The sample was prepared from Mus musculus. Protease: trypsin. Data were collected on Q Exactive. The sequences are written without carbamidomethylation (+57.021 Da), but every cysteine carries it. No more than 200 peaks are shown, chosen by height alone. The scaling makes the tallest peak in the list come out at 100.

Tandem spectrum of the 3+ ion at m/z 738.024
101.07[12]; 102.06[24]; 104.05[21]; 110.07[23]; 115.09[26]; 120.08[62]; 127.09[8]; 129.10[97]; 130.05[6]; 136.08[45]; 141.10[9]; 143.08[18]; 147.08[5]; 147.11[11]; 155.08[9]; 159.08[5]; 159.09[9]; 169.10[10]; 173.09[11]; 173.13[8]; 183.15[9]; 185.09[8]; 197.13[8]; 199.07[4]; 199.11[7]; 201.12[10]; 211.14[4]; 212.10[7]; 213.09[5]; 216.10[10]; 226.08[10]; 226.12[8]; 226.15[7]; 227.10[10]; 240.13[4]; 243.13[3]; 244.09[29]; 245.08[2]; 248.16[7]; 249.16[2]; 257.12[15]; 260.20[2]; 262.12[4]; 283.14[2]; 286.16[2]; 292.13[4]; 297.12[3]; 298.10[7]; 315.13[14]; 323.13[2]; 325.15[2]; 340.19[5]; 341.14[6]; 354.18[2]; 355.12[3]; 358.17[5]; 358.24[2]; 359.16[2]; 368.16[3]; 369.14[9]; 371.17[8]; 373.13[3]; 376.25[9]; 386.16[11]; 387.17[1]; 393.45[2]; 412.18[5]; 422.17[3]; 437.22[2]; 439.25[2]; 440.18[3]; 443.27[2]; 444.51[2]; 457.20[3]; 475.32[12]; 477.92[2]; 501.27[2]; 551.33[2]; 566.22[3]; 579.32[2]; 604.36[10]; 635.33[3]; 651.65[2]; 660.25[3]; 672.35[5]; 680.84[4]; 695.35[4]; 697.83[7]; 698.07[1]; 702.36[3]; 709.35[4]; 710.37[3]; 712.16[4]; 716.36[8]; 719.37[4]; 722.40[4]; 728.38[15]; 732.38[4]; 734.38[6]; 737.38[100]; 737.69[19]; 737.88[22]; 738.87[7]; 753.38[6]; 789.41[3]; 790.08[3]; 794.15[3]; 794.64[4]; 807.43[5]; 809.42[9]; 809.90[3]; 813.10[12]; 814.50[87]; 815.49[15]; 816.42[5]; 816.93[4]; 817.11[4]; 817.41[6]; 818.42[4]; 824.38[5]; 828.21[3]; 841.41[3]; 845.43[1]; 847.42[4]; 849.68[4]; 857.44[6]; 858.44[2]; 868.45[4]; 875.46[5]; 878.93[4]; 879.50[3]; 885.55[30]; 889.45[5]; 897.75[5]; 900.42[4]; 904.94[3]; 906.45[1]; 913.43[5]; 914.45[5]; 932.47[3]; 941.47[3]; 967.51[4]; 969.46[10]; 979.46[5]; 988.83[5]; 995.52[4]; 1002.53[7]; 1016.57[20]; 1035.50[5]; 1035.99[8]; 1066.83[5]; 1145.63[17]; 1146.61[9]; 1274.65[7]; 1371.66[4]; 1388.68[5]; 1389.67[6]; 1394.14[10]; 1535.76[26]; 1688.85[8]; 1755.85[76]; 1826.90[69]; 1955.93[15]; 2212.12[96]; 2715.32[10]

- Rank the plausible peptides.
  AANEAGYFNEEMAPIEVKTK
Certainty: secure, 99%

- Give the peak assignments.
  imm. E	102.06
imm. M	104.05
a2	115.09
imm. F	120.08
y1-H2O	129.10
imm. Y	136.08
internal AP-CO	141.10
b2	143.08
y1	147.11
internal AP	169.10
internal PI-CO	183.15
internal PI	211.14
internal NE-CO	216.10
internal NE-H2O	226.08
internal IE	243.13
internal NE	244.09
y2	248.16
y2 M+1	249.16
b3	257.12
internal FN	262.12
internal AGY	292.13
internal ANE-H2O	297.12
internal ANE	315.13
internal PIE	340.19
internal NEE-H2O	355.12
y3-H2O	358.24
b4-H2O	368.16
b4-NH3	369.14
internal NEE	373.13
y3	376.25
b4	386.16
b4 M+1	387.17
internal PIEV	439.25
b5-NH3	440.18
y8++	443.27
b5	457.20
y4	475.32
y5	604.36
b7-NH3	660.25
y7	814.50
y14-NH3++	841.41
y8	885.55
y16-H2O++	904.94
y17-H2O++	969.46
y9	1016.57
y18++	1035.50
y10	1145.63
y11	1274.65
y12-NH3	1371.66
y12	1388.68
y13	1535.76
y15	1755.85
y16	1826.90
y17	1955.93

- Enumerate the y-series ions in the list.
  y1, y2, y3, y4, y5, y7, y8, y9, y10, y11, y12, y13, y15, y16, y17 and y18.

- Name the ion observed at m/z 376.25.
  The ion y3 accounts for m/z 376.25: the last 3 residues (KTK), charge 1+.

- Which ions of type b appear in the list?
  b2, b3, b4 and b5.

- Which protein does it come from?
  3-ketoacyl-CoA thiolase, mitochondrial (Acaa2, Q8BWT1), residues 192 to 211.